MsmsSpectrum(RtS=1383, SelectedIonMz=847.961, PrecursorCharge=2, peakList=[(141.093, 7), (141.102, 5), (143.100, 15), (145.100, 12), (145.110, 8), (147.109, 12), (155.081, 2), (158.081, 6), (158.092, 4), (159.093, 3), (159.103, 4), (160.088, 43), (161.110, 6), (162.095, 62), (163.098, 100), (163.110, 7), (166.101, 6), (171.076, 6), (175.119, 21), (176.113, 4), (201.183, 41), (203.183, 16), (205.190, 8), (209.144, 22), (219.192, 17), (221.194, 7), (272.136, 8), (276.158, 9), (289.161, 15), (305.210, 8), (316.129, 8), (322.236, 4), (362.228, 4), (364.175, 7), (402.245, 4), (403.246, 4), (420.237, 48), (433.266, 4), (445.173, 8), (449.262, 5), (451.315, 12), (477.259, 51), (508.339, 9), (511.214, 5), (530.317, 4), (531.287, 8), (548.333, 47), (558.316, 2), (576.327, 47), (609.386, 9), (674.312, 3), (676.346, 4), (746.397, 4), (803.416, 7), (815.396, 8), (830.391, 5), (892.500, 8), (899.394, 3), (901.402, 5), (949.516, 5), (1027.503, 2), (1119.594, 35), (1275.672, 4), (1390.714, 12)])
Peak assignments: y1 +K[+304.2054] (451.315); y2 +G (508.339); y3 +T (609.386); y6 +PGE (892.500); y7 +G (949.516); y9 +P[+15.9949]G (1119.594); y11 +GV (1275.672); b1 +[+304.2054]-D (420.237); b2 +G (477.259); b3 +V (576.327); b5 +P[+15.9949]G (746.397); b6 +G (803.416); b3-H2O (558.316); a2 (449.262); a3 (548.333); internal P[+15.9949]GGPGE (511.214); intact tag (305.210)
Best candidate: [+304.2054]-DGVP[+15.9949]GGPGETGK[+304.2054]
Assignment confidence: 75%
Measured neutral mass: 1693.907 Da

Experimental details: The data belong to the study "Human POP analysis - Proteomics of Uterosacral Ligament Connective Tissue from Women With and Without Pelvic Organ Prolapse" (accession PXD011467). Organism: Homo sapiens. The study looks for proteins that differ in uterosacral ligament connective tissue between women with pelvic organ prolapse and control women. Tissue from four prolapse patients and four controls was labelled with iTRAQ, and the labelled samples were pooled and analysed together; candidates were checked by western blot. Sample details: material: uterosacral ligament connective tissue. The proteins were cleaved with trypsin. MS/MS acquired on Q Exactive.